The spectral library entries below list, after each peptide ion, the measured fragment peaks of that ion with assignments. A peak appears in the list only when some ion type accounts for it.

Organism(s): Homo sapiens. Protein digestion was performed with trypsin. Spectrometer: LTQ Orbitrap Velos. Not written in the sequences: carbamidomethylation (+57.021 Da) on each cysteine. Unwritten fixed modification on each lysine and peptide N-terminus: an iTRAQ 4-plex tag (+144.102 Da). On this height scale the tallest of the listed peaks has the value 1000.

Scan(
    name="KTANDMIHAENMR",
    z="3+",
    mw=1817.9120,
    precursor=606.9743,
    data={104.053: (22, "immonium M"), 110.072: (368, "immonium H"), 112.088: (21, "immonium R-NH3"), 145.108: (84, "cleaved tag"), 158.093: (26, "y1-NH3+"), 175.120: (128, "y1+"), 181.109: (22, "int. HA-CO"), 209.104: (66, "int. HA"), 251.151: (28, "int. IH"), 295.200: (22, "b3++"), 352.223: (71, "b4++"), 379.176: (365, "y6++"), 409.737: (1000, "b5++"), 420.205: (72, "y3+"), 435.718: (35, "y7++"), 475.256: (168, "b6++"), 531.799: (50, "b7++"), 549.246: (149, "y4+"), 600.327: (39, "b8++"), 620.285: (541, "y5+"), 703.441: (39, "b4+"), 757.343: (479, "y6+"), 818.467: (275, "b5+"), 870.429: (75, "y7+"), 921.518: (21, "a6+"), 949.508: (135, "b6+"), 1062.597: (30, "b7+")}
)
Probability correct: 99%

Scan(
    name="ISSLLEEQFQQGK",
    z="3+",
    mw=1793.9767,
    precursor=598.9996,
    data={102.055: (213, "immonium E"), 120.081: (1000, "immonium F"), 145.108: (330, "cleaved tag"), 230.139: (58, "y3-NH3++"), 240.098: (334, "int. EQ-H2O"), 241.082: (248, "int. EE-H2O"), 243.135: (67, "int. LE"), 257.126: (54, "int. QQ"), 258.108: (106, "int. EQ"), 258.193: (120, "b1+"), 259.092: (140, "int. EE"), 276.135: (117, "int. QF"), 291.216: (421, "y1+"), 348.236: (423, "y2+"), 414.251: (139, "b3-H2O+"), 432.260: (251, "b3+"), 433.256: (55, "b3+ M+1"), 458.285: (182, "y3-H2O+"), 459.269: (625, "y3-NH3+"), 476.295: (432, "y3+"), 517.345: (214, "a4+"), 527.331: (799, "b4-H2O+"), 545.342: (857, "b4+"), 586.342: (143, "y4-H2O+"), 587.328: (634, "y4-NH3+"), 604.353: (275, "y4+"), 658.427: (831, "b5+"), 751.422: (470, "y5+"), 787.469: (669, "b6+"), 862.451: (90, "y6-NH3+"), 879.479: (67, "y6+"), 916.510: (167, "b7+")}
)
Probability correct: 99%

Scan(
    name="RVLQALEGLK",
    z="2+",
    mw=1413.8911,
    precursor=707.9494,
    data={145.107: (224, "cleaved tag"), 242.149: (33, "int. LQ"), 291.214: (1000, "y1+"), 301.212: (50, "b1+"), 313.185: (37, "int. LQA"), 356.733: (41, "b5++"), 383.251: (179, "b2-NH3+"), 404.297: (133, "y2+"), 461.319: (434, "y3+"), 485.367: (31, "a3+"), 496.334: (201, "b3-NH3+"), 513.362: (82, "b3+"), 572.352: (97, "y4-H2O+"), 590.361: (142, "y4+"), 624.392: (230, "b4-NH3+"), 641.422: (67, "b4+"), 684.461: (87, "a5+"), 695.431: (217, "b5-NH3+"), 699.440: (55, "precursor-NH3++"), 703.448: (95, "y5+"), 712.457: (82, "b5+"), 774.482: (102, "y6+"), 797.547: (74, "a6+"), 808.511: (46, "b6-NH3+"), 825.541: (45, "b6+"), 885.514: (42, "y7-NH3+"), 926.586: (81, "a7+"), 954.583: (65, "b7+"), 1011.604: (35, "b8+")}
)
Probability correct: 99%

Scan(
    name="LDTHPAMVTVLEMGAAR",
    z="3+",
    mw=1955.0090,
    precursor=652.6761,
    data={110.071: (396, "immonium H"), 141.102: (88, "int. PA-CO"), 145.108: (180, "cleaved tag"), 169.097: (180, "int. PA"), 173.129: (66, "int. VT-CO"), 175.119: (159, "y1+"), 201.123: (62, "int. VT"), 300.138: (126, "int. PAM"), 306.168: (190, "b4++"), 354.694: (177, "b5++"), 373.221: (157, "b2+"), 374.214: (127, "y4+"), 390.213: (1000, "b6++"), 455.733: (410, "b7++"), 456.227: (161, "b7++ M+1"), 474.269: (100, "b3+"), 505.257: (335, "y5+"), 546.786: (493, "b9-H2O++"), 583.333: (212, "a4+"), 593.315: (106, "b4-H2O+"), 611.327: (504, "b4+"), 634.297: (255, "y6+"), 747.382: (401, "y7+"), 846.450: (183, "y8+"), 947.497: (243, "y9+"), 1046.572: (81, "y10+"), 1177.609: (60, "y11+")}
)
Probability correct: 99%

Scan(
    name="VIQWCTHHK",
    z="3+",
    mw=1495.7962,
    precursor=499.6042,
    data={110.071: (627, "immonium H"), 133.043: (108, "immonium C(cam)"), 145.107: (222, "cleaved tag"), 159.091: (233, "immonium W"), 211.118: (33, "int. TH-CO"), 214.640: (241, "y2++"), 216.182: (85, "a1+"), 239.114: (49, "int. TH"), 242.149: (79, "int. IQ"), 244.177: (154, "b1+"), 275.124: (73, "int. HH"), 283.169: (252, "y3++"), 291.215: (725, "y1+"), 333.694: (49, "y4++"), 357.262: (138, "b2+"), 410.262: (109, "y2-H2O+"), 413.708: (60, "y5++"), 428.273: (1000, "y2+"), 457.324: (63, "a3+"), 485.320: (546, "b3+"), 493.600: (40, "precursor-H2O+++"), 506.748: (130, "y6++"), 561.772: (98, "y7-H2O++"), 562.265: (207, "y7-NH3++"), 565.333: (187, "y3+"), 570.780: (43, "y7++"), 627.320: (114, "y8++"), 643.403: (69, "a4+"), 666.380: (142, "y4+"), 671.399: (169, "b4+"), 826.410: (117, "y5+"), 831.427: (67, "b5+"), 914.466: (36, "b6-H2O+"), 932.480: (39, "b6+"), 1012.488: (61, "y6+")}
)
Probability correct: 99%

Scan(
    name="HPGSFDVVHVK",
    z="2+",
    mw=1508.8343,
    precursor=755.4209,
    data={110.070: (236, "immonium H"), 145.107: (713, "cleaved tag"), 224.099: (59, "int. PGS-H2O"), 242.112: (112, "int. PGS"), 254.172: (172, "a1+"), 282.166: (195, "b1+"), 291.213: (1000, "y1+"), 336.200: (105, "int. VVH"), 350.132: (48, "int. SFD"), 389.179: (52, "int. PGSF"), 407.150: (44, "int. GSFD"), 504.205: (439, "int. PGSFD"), 527.338: (553, "y3+"), 603.270: (88, "int. PGSFDV"), 626.405: (164, "y4+"), 725.475: (94, "y5+"), 785.360: (51, "b6+"), 884.425: (34, "b7+")}
)
Probability correct: 99%